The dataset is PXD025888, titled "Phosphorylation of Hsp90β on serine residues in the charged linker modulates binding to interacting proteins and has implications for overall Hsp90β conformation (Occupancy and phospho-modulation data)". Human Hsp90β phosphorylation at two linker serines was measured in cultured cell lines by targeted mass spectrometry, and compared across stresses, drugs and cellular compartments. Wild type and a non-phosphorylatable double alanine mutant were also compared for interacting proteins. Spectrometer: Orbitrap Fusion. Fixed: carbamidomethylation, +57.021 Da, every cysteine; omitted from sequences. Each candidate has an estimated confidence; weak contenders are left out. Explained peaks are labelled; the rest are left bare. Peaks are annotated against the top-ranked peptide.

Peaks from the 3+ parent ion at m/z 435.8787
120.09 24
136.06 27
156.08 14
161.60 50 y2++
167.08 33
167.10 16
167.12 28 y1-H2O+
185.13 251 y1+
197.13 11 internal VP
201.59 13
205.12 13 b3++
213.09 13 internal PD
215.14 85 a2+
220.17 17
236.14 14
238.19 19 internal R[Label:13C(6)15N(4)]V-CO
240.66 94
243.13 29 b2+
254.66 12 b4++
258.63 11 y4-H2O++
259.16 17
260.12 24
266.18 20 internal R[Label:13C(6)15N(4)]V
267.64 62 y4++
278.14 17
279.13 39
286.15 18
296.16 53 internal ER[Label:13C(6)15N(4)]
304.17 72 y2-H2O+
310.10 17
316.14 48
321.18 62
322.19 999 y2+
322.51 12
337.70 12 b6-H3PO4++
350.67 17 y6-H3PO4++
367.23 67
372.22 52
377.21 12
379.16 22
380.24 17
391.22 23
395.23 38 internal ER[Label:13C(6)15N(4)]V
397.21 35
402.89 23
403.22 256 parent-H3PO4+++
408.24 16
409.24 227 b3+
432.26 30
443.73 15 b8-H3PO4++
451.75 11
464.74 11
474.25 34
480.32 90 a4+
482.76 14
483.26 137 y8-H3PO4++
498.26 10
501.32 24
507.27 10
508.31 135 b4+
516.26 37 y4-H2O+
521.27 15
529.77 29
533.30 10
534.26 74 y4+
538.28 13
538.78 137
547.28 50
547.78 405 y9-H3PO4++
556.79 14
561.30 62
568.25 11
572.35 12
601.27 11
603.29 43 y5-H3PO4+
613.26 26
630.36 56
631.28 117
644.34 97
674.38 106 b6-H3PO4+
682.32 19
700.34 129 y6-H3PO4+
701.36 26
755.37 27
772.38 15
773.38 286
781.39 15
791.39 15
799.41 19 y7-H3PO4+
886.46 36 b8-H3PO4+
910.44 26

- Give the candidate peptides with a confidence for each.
  LER[Label:13C(6)15N(4)]VPS[Phospho]PDHR[Label:13C(6)15N(4)] (prob. 0.99)

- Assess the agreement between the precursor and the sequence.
  Expected m/z 435.8787; deviation +0.1 ppm.